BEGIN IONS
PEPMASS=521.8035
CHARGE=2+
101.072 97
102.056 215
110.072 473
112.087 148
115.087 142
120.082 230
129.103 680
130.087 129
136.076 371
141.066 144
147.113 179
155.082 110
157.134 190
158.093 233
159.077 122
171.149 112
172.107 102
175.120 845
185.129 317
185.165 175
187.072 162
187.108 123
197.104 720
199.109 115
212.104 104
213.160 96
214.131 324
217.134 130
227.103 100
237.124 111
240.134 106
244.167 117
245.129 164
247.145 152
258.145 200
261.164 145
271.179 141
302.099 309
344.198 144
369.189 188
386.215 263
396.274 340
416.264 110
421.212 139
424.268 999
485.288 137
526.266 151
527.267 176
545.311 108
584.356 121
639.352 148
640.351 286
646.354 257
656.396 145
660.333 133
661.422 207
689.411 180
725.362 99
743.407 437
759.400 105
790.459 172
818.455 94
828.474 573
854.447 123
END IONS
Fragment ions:
m/z 175.120: y(1) +R
m/z 386.215: y(4) +PGG
m/z 485.288: y(5) +V
m/z 584.356: y(6) +V
m/z 828.474: y(8) +PF
m/z 214.131: b(2) +GR
m/z 656.396: b(6)
m/z 158.093: y(1)-NH3
m/z 369.189: y(4)-NH3
m/z 197.104: b(2)-NH3
m/z 639.352: b(6)-NH3
m/z 212.104: PGG internal
m/z 344.198: PFV internal
m/z 112.087: immonium R-NH3
m/z 120.082: immonium F
m/z 640.351: b(6)-NH3 isotope
Match: GRPFVVPGGR with an M+1 precursor
P(correct): 85%
Formula: C47H76N16O11
Calculated monoisotopic mass: 1040.5879 Da
Precursor neutral mass: 1041.592 Da (M+1 peak)
Residues the ladder does not order: G1-R2, P3-F4, P7-G9

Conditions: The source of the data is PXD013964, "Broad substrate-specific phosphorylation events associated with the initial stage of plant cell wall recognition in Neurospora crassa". The biological material was derived from Neurospora crassa. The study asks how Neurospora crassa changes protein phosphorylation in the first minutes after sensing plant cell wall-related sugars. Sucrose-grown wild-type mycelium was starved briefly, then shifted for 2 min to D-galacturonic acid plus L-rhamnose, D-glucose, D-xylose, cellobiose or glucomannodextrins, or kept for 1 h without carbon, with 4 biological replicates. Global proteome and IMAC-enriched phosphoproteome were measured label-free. Experimental condition: strain: FGSC 2489; genotype: wild type; medium: Vogel's salts, pre-grown on 2% sucrose; treatment: D-xylose; dose: 2 mM; time: 2 minute. Enzymatic digestion was performed using trypsin. Mass spectrometer used: Q Exactive.